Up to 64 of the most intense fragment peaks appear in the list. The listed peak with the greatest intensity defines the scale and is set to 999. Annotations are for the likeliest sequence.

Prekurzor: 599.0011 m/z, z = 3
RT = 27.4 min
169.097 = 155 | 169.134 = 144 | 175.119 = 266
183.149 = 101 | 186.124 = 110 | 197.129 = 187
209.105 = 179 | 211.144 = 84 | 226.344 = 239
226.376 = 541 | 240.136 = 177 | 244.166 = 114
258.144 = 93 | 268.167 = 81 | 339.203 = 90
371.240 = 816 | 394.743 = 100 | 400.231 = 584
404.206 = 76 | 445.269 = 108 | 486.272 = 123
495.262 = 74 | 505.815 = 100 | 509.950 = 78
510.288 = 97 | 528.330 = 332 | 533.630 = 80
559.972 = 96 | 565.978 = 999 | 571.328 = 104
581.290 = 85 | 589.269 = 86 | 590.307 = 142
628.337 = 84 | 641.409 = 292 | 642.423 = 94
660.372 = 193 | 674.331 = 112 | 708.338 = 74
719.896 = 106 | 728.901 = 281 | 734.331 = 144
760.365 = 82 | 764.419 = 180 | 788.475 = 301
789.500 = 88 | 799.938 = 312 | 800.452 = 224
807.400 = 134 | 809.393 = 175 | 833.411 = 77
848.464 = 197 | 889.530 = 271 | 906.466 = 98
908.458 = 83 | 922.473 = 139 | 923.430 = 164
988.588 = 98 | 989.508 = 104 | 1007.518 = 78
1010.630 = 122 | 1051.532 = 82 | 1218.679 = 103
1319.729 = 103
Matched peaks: y1 +R (175.119); y3 +PQ (400.231); y4 +K (528.330); y5 +L (641.409); y6 +F (788.475); y6^2+ (394.743); y7 +T (889.530); y7^2+ (445.269); y8 +V (988.588); y10 +TE (1218.679); y11 +T (1319.729); y11^2+ (660.372); y12^2+ +H (728.901); y13^2+ +A (764.419); y13^3+ (509.950); y14^2+ +A (799.938); y14^3+ (533.630); y15^2+ +P (848.464); y15^3+ (565.978); b2 +VP (197.129); b3 +A (268.167); b4 +A (339.203); b8 (807.400); b8^2+ (404.206); b9 +V (906.466); b10 +T (1007.518); y12-H2O^2+ (719.896); b10-H2O (989.508); b10-H2O^2+ (495.262); a2 (169.134); int. PA (169.097); int. AH (209.105); int. PAA (240.136); y13^3+ 13C (510.288)
Plausible peptides:
- VPAAHTTEVTFLKPQR	very high
Modified residues: none
Calculated monoisotopic mass: 1793.9788 Da
Explained intensity: 59%
Bonds covered: 13 of 15
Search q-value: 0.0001
Source protein: Protein cordon-bleu (COBL, O75128)
Neutral mass: 1793.981 Da

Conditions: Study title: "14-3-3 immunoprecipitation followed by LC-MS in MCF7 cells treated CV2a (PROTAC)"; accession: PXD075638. In terms of species, the sample is from Homo sapiens. Recorded for this sample: strain: MCF7; material: cells; extract: pan-14-3-3 immunoprecipitation. Protease: trypsin. Fragmentation: HCD; instrument: Orbitrap Exploris 480.